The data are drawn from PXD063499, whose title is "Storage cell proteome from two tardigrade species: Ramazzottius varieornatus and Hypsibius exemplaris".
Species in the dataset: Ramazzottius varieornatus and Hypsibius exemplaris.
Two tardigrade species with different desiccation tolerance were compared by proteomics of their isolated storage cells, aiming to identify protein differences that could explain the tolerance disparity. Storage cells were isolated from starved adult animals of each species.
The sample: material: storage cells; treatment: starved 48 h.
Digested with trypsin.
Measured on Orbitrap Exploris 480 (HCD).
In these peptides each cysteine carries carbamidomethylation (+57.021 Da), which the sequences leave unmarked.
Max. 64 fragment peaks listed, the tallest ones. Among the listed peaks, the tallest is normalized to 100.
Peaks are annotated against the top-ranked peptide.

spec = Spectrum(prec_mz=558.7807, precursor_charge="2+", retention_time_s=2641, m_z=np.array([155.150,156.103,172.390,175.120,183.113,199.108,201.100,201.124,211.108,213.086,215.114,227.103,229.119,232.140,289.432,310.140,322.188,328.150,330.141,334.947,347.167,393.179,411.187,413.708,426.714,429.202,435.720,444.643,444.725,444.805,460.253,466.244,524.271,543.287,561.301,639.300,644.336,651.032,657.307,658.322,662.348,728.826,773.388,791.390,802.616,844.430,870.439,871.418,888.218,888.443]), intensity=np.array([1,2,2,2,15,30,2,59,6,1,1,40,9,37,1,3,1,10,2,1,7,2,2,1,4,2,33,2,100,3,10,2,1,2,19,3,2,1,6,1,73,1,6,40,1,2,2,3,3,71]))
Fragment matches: 175.120 is y1 +R | 232.140 is y2 +G | 347.167 is y3 +D | 460.253 is y4 +I | 561.301 is y5 +T | 662.348 is y6 +T | 791.390 is y7 +E | 888.443 is y8 +P | 444.725 is y8(2+) | 229.119 is b2 +EV | 657.307 is b6 | 215.114 is y2-17 | 330.141 is y3-17 | 543.287 is y5-18 | 644.336 is y6-18 | 870.439 is y8-18 | 871.418 is y8-17 | 435.720 is y8-18(2+) | 211.108 is b2-18 | 639.300 is b6-18 | 201.124 is a2 | 199.108 is int. PE-28 | 227.103 is int. PE | 310.140 is int. PET-18 | 328.150 is int. PET | 429.202 is int. PETT
Candidates, best first:
1. EVPETTIDGR (99%)
Mods: none
Chemical formula: C46H77N13O19
Mass error: +0.9 ppm
Cleavages seen: 8 of 9
Residues the ladder does not order: E1-V2